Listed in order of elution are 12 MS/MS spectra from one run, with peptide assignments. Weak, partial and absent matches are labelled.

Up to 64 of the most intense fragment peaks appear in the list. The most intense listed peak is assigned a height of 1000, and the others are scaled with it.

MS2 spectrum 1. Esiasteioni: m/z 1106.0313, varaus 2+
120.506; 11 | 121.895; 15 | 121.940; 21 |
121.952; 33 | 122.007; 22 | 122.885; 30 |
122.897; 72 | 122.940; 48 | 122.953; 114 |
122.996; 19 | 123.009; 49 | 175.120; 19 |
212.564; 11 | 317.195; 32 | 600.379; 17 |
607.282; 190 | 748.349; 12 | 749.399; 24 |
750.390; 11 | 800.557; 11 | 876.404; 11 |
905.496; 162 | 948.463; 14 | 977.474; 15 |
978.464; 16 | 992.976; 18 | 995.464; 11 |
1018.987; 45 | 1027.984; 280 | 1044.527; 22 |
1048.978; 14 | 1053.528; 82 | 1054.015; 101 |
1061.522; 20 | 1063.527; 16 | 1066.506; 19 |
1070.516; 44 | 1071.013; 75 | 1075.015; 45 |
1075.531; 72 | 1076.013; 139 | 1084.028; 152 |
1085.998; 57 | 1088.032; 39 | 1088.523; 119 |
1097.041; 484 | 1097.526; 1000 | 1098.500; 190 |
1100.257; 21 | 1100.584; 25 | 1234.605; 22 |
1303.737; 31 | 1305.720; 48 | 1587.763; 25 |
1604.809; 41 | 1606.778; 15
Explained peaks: 175.120 (y1 +R); 317.195 (y3 +AA); 748.349 (y6 +C[+71.0371]QE); 876.404 (y7 +Q); 1234.605 (y10 +TTR); 1604.809 (y13 +QIE); 1070.516 (y17^2+); 607.282 (b5); 977.474 (b8 +QIE); 1018.987 (b17^2+); 1587.763 (y13-NH3); 1061.522 (y17-H2O^2+); 1097.041 (precursor-H2O^2+); 1097.526 (precursor-NH3^2+); 1071.013 (y17^2+ 13C)
Candidates: {"ARTYDQIETTRQC[+71.0371]QEAAR": "unlikely, 35%"}

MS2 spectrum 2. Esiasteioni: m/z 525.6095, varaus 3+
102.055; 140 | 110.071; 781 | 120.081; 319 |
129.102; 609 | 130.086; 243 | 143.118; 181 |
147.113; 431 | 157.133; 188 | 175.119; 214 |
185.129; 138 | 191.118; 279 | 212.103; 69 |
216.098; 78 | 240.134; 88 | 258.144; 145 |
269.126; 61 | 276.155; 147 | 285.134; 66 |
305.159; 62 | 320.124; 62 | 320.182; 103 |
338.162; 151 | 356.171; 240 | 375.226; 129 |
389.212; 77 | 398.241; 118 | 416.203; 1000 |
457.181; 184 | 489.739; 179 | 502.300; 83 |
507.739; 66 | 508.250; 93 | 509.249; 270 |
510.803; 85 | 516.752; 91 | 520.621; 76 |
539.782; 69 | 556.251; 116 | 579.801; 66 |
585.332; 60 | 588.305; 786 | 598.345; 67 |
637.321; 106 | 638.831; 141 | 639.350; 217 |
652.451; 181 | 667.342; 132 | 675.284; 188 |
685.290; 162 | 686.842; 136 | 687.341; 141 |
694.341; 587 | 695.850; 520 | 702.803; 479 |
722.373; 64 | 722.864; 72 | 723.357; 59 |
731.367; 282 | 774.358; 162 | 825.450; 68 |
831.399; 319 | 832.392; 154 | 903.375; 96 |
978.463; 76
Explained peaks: 147.113 (y1 +K); 276.155 (y2 +E); 978.463 (y8); 489.739 (y8^2+); 129.102 (y1-H2O); 130.086 (y1-NH3); 258.144 (y2-H2O); 102.055 (immonium E)
Candidates: {"PWTVITKEDTQEK": "unlikely, 35%"}

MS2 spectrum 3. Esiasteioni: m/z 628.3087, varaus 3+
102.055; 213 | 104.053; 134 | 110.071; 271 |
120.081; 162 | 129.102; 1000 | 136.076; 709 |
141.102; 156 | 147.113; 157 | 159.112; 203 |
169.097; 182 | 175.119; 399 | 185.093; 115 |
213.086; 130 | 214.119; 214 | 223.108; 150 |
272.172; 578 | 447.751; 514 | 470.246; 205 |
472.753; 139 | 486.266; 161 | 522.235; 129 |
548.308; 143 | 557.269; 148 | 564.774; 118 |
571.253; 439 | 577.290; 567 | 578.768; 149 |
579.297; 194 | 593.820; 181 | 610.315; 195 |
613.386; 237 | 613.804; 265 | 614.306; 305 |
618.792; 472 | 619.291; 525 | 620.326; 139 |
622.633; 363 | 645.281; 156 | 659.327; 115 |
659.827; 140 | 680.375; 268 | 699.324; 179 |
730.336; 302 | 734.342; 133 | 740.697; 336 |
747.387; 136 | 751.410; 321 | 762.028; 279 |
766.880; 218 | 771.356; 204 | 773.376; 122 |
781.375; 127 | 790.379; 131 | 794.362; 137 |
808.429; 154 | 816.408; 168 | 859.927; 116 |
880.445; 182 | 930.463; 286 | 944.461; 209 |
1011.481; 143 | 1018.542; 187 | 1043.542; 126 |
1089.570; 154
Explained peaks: 175.119 (y1 +R); 470.246 (y7^2+); 577.290 (y9^2+ +VD); 699.324 (y11^2+ +ED); 486.266 (b4); 730.336 (b6 +ED); 773.376 (b13^2+); 622.633 (precursor-NH3^3+); 102.055 (immonium E); 136.076 (immonium Y)
Candidates: {"RLTDEDVDRLC[+71.0371]ASYR": "unlikely, 35%"}

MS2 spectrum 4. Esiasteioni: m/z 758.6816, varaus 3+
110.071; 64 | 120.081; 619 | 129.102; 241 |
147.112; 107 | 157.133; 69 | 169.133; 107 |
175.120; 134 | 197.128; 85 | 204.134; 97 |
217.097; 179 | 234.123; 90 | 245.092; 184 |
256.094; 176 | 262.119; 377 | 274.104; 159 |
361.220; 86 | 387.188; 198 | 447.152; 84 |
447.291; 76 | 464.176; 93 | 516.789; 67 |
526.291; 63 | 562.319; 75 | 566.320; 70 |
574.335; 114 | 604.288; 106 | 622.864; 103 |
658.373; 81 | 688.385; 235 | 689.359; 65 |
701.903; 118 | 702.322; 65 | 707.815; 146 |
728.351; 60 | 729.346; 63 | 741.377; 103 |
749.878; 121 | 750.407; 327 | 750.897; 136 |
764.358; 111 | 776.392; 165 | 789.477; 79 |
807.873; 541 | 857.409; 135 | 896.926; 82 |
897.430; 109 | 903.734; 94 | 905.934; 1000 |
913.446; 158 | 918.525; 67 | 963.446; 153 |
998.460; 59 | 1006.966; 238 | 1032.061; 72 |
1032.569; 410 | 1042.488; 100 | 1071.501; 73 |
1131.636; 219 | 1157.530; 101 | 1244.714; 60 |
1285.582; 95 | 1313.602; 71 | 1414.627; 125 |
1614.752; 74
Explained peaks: 175.120 (y1 +R); 361.220 (y3 +SV); 574.335 (y5 +NV); 689.359 (y6 +D); 776.392 (y7 +S); 913.446 (y8 +H); 1042.488 (y9 +E); 1157.530 (y10 +D); 1285.582 (y11 +Q); 1414.627 (y12 +E); 707.815 (y12^2+); 764.358 (y13^2+ +L); 1614.752 (y14 +S); 807.873 (y14^2+); 857.409 (y15^2+ +V); 905.934 (y16^2+ +P); 963.446 (y17^2+ +D); 1006.966 (y18^2+ +S); 262.119 (b2 +FN); 464.176 (b4 +SD); 896.926 (y16-H2O^2+); 897.430 (y16-NH3^2+); 998.460 (y18-NH3^2+); 245.092 (b2-NH3); 447.152 (b4-NH3); 234.123 (a2); 169.133 (int(PV-CO)); 197.128 (int(PV)); 526.291 (int(PVSLE)); 110.071 (immonium H); 120.081 (immonium F)
Candidates: {"FNSDPVSLEQDEHSDNVSVR": "confident, 99%"}
Chemical formula: C94H144N28O38; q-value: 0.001; Species: Akkermansia muciniphila; Order not shown by the fragments: F1-N2, N16-V17, S18-V19

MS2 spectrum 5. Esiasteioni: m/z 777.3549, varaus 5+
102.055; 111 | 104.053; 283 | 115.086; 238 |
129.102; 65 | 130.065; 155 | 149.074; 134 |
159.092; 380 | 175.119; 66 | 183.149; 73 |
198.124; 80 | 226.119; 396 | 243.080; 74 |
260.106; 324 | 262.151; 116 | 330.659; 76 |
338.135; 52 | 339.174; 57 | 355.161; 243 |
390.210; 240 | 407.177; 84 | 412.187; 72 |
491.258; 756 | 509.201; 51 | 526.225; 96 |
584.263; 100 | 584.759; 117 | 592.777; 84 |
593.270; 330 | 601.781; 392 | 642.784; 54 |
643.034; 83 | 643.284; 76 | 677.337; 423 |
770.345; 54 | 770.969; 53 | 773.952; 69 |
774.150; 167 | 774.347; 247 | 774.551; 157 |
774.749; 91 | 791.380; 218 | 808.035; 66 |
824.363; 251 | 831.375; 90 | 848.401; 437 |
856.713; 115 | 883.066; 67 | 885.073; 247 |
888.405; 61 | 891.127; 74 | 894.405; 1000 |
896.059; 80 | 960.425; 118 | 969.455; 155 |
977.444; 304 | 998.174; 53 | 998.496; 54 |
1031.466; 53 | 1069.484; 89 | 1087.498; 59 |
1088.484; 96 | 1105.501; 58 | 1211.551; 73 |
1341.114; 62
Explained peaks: 175.119 (y1 +R); 262.151 (y2 +S); 390.210 (y3 +Q); 491.258 (y4 +T); 677.337 (y5 +W); 339.174 (y5^2+); 791.380 (y6 +N); 848.401 (y7 +G); 977.444 (y8 +E); 1105.501 (y9 +Q); 601.781 (y10^2+ +P); 260.106 (b2 +MQ); 407.177 (b3 +F); 824.363 (b22^3+); 856.713 (b23^3+ +P); 1341.114 (b24^2+ +I); 894.405 (b24^3+); 1031.466 (b28^3+); 1069.484 (b29^3+ +N); 330.659 (y5-NH3^2+); 774.347 (y6-NH3); 831.375 (y7-NH3); 960.425 (y8-NH3); 1087.498 (y9-H2O); 1088.484 (y9-NH3); 592.777 (y10-H2O^2+); 593.270 (y10-NH3^2+); 243.080 (b2-NH3); 773.952 (precursor-NH3^5+); 198.124 (int(PQ-CO)); 226.119 (int(PQ)); 355.161 (int(PQE)); 526.225 (int(PQEGN)); 102.055 (immonium E); 104.053 (immonium M); 159.092 (immonium W); 774.150 (precursor-NH3^5+ 13C)
Candidates: {"MQFT[-18.0106]HEIEQM[+15.9949]CCVKKGCNHGPAPIPQEGNWTQSR": "unlikely, 15%", "MQFTHE[-18.0106]IEQM[+15.9949]CCVKKGCNHGPAPIPQEGNWTQSR": "unlikely, 10%", "MQFTHEIE[-18.0106]QM[+15.9949]CCVKKGCNHGPAPIPQEGNWTQSR": "unlikely, 10%"}
The peaks do not settle the modification site.

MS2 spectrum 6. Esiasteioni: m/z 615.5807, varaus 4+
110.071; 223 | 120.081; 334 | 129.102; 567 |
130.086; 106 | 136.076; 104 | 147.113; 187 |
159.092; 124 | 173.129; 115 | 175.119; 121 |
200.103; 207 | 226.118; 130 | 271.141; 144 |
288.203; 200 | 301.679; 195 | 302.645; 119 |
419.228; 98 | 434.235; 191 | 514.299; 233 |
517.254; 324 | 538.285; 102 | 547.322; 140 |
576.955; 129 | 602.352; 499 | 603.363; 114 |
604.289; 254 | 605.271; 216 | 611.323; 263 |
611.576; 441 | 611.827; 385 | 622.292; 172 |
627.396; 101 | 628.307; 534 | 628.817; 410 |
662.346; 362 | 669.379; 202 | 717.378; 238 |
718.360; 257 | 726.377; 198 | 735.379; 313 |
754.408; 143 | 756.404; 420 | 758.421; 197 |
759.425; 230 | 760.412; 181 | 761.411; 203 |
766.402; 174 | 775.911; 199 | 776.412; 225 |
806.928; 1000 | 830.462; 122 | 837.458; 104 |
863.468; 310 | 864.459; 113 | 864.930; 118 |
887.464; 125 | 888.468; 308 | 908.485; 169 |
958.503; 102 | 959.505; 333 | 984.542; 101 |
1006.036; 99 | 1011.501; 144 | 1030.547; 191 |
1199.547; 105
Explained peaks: 175.119 (y1 +R); 434.235 (y4 +TTG); 547.322 (y5 +I); 662.346 (y6 +D); 761.411 (y7 +V); 908.485 (y8 +F); 602.352 (y11^2+ +PVV); 776.412 (y20^3+); 130.086 (b3^3+ +MKK); 628.307 (b10^2+); 726.377 (b12^2+ +PV); 775.911 (b13^2+ +V); 717.378 (b12-H2O^2+); 110.071 (immonium H); 120.081 (immonium F); 136.076 (immonium Y)
Candidates: {"MKKDIHPQYNPVVFVDITTGR via the M+1 peak": "confident, 99%"}
Chemical formula: C111H176N30O31S; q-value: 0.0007; Species: Akkermansia muciniphila; Order not shown by the fragments: D4-N10, P11-V12, T18-G20

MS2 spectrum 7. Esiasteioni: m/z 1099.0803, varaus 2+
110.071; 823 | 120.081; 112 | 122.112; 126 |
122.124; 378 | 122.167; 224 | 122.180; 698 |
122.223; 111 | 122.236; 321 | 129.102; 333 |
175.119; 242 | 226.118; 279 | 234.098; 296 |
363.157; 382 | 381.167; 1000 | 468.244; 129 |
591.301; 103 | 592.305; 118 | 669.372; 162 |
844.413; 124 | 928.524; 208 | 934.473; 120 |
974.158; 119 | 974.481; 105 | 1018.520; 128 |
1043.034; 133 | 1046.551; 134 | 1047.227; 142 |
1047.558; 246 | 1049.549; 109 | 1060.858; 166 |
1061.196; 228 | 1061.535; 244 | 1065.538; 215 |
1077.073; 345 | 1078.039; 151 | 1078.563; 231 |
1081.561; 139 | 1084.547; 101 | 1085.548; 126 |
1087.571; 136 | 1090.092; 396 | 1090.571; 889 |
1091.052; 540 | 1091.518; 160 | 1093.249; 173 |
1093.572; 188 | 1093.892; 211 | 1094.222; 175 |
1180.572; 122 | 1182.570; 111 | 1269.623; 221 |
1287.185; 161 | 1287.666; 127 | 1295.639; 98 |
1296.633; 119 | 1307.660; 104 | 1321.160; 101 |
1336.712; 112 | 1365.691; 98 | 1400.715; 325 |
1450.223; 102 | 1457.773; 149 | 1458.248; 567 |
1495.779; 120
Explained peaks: 175.119 (y1 +R); 669.372 (y5); 1269.623 (y10); 928.524 (b9); 1182.570 (b11-NH3); 591.301 (b11-H2O^2+); 1090.092 (precursor-H2O^2+); 1090.571 (precursor-NH3^2+); 120.081 (immonium F)
Candidates: {"LRITGSQATPC[+71.0371]ISEFSLFR": "unlikely, 35%"}

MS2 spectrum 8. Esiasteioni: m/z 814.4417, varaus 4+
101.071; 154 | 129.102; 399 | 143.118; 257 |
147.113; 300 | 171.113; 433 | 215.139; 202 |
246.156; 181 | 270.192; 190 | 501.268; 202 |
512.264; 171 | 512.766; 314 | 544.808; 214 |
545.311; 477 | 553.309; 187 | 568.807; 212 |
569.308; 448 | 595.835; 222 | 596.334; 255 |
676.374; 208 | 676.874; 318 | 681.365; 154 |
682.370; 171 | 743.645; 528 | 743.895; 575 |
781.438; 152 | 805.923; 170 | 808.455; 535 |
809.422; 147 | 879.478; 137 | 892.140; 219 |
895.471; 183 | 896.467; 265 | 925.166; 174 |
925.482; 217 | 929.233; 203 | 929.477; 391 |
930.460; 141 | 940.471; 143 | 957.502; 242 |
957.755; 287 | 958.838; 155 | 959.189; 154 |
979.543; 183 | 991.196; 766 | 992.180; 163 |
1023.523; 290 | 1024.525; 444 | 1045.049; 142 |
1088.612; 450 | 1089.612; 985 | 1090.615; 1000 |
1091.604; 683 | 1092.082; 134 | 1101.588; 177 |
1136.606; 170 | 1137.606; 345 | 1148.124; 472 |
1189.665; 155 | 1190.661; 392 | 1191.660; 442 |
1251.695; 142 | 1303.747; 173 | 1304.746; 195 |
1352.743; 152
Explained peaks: 147.113 (y1 +K); 501.268 (y5); 809.422 (y16^2+); 171.113 (b2 +AV); 1191.660 (b24^2+); 129.102 (y1-H2O); 596.334 (y6-H2O); 1092.082 (y22-H2O^2+); 143.118 (a2)
Candidates: {"AVIPTVTEEILDGGKIVASTTTKGEEIPAGEK via the M+1 peak": "possible, 60%"}

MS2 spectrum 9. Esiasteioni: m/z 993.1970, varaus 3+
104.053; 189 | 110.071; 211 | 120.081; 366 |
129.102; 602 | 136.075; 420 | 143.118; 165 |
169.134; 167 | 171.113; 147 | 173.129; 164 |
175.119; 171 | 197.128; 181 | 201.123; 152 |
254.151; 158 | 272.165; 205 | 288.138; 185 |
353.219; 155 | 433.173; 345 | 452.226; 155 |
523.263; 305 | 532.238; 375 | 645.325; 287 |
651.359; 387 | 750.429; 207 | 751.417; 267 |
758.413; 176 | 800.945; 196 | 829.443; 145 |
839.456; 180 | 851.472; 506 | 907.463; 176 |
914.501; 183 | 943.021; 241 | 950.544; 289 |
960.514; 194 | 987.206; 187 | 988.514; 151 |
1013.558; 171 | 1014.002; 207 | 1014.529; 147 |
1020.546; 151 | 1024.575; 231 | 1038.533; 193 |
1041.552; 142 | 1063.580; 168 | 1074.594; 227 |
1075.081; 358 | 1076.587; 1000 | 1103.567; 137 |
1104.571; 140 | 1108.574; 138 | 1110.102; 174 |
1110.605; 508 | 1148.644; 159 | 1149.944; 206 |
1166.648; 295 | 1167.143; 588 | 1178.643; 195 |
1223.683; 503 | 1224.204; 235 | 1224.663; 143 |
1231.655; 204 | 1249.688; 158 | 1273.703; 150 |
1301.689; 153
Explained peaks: -
Candidates: no reliable match

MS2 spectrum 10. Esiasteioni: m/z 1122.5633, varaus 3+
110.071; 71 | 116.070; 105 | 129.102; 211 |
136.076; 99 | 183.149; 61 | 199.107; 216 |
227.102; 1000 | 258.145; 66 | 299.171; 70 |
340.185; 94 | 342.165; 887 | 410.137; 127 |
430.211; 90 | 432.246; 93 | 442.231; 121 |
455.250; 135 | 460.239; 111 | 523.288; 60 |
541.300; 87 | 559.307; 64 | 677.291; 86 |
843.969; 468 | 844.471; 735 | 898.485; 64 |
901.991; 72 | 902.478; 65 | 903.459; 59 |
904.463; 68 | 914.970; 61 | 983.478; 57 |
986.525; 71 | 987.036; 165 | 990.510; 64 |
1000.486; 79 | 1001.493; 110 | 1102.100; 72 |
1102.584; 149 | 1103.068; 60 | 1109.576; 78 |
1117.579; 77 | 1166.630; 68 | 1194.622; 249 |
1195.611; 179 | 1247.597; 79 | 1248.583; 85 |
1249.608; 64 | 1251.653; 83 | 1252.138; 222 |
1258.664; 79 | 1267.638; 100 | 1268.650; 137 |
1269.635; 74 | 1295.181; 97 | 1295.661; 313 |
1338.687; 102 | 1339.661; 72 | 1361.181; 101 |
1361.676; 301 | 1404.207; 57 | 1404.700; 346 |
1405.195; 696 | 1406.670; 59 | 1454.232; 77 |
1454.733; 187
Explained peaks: 844.471 (y16^2+); 901.991 (y17^2+ +D); 987.036 (y19^2+ +GL); 1102.100 (y21^2+ +TE); 1194.622 (y23^2+ +GQ); 1251.653 (y24^2+ +N); 1295.181 (y25^2+ +S); 1404.207 (y27^2+ +SM); 460.239 (b5); 559.307 (b6 +V); 1102.584 (y10-NH3); 442.231 (b5-H2O); 541.300 (b6-H2O)
Candidates: {"TTSGLVSMSNGQTEGLDPATAN[+0.9840]LATVIRTAMTR": "unlikely, 35%"}

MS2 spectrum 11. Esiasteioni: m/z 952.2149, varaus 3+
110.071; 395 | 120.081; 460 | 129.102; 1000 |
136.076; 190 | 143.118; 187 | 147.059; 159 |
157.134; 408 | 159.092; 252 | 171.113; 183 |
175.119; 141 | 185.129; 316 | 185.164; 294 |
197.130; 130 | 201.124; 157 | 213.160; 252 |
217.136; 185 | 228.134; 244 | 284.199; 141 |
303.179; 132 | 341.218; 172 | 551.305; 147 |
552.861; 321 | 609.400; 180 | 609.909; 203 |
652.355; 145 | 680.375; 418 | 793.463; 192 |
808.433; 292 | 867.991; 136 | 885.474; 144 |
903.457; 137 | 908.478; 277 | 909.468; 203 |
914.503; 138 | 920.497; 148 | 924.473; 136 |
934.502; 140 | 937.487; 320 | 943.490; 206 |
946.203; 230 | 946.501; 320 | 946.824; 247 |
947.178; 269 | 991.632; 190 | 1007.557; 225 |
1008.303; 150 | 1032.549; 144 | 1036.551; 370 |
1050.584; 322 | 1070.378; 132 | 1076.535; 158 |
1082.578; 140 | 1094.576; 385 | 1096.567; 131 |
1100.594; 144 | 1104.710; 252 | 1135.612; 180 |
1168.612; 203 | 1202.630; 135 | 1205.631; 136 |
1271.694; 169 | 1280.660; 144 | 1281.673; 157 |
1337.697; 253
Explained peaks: 680.375 (y6); 793.463 (y7 +L); 908.478 (y8 +D); 1007.557 (y9 +V); 1094.576 (y10 +S); 1280.660 (y11 +W); 1337.697 (y12 +G); 228.134 (b2 +LN); 341.218 (b3 +I); 991.632 (b10); 1104.710 (b11 +L); 552.861 (b11^2+); 609.400 (b12^2+ +I); 129.102 (y1-H2O); 946.203 (precursor-NH3^3+); 284.199 (int(IVA)); 110.071 (immonium H); 159.092 (immonium W); 1281.673 (y11 13C)
Candidates: {"LNIVKGLGPVLIVAEGWSVDLPAEVHK via the M+1 peak": "probable, 90%"}
Chemical formula: C133H217N33O36; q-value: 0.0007; Species: Akkermansia muciniphila; Order not shown by the fragments: L1-N2, V4-V10, V13-E15, P22-K27

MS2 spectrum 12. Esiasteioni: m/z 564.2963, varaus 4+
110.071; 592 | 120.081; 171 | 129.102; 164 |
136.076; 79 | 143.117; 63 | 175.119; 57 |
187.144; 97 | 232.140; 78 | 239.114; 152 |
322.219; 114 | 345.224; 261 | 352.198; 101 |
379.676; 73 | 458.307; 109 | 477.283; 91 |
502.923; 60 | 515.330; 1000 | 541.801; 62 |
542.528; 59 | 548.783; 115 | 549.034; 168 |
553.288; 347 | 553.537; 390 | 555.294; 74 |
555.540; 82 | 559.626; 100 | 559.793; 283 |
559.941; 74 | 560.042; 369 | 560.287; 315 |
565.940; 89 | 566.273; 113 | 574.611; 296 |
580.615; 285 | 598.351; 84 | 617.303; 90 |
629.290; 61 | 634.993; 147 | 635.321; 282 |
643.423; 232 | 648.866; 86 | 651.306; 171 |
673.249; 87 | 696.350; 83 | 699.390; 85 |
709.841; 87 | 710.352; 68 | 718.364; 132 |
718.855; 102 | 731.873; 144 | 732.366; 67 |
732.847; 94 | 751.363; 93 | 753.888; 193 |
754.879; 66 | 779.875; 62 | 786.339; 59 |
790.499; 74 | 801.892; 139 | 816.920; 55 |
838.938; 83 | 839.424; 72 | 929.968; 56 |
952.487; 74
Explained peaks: -
Candidates: unassigned

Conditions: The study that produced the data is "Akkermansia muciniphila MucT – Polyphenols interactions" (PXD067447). Sample species: Akkermansia muciniphila ATCC BAA-835. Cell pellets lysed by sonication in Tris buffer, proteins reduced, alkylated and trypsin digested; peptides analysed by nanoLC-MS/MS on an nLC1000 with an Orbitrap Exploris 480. Sample conditions: strain: MucT (ATCC BAA-835); material: cells; medium: basal medium; treatment: vehicle control; time: 21 h. Proteins were proteolysed with trypsin. Setup: Orbitrap Exploris 480, HCD.